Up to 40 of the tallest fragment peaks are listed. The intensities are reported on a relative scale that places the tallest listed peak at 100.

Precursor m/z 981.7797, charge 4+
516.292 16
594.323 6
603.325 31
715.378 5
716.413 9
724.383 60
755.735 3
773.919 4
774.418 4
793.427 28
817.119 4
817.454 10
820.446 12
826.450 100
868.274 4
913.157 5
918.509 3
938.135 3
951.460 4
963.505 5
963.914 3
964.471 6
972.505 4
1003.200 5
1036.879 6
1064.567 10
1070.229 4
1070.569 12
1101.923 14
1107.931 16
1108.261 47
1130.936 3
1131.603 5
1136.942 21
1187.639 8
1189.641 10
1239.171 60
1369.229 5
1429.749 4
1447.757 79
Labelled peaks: 516.292 (y4); 603.325 (y5 +S); 716.413 (y6 +I); 817.454 (y7 +T); 918.509 (y8 +T); 1187.639 (y11 +PTA); 594.323 (y11^2+); 1447.757 (y13 +PY); 724.383 (y13^2+); 773.919 (y14^2+ +V); 755.735 (b24^3+); 1189.641 (b25^2+ +L); 793.427 (b25^3+); 1239.171 (b26^2+ +V); 826.450 (b26^3+); 1369.229 (b28^2+ +PY); 913.157 (b28^3+); 1070.229 (b33^3+); 1107.931 (b34^3+ +I); 1136.942 (b35^3+ +S); 972.505 (y9-NH3); 1429.749 (y13-H2O); 715.378 (y13-H2O^2+); 1064.567 (y21-NH3^2+); 774.418 (y14^2+ 13C); 1070.569 (b33^3+ 13C); 1108.261 (b34^3+ 13C)
Putative peptide: VPGDAINVVKDQTSAKVGGVGGTNLVPYPTATTISPRPF (confidence 0.60)
Observed mass: 3923.090 Da

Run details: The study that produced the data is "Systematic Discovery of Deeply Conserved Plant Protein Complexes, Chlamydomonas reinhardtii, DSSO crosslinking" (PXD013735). This one is from Chlamydomonas reinhardtii. Sample details: run type: fraction series; strain: UTEX 90; material: whole-cell native extract; treatment: DSSO crosslinking (0.5 mM, 1 hour); extract: size exclusion chromatography fraction of native extract; fraction: SEC fraction 15. The peptides come from proteins digested with chymotrypsin. Acquisition details: instrument Orbitrap Fusion Lumos, fragmentation CID.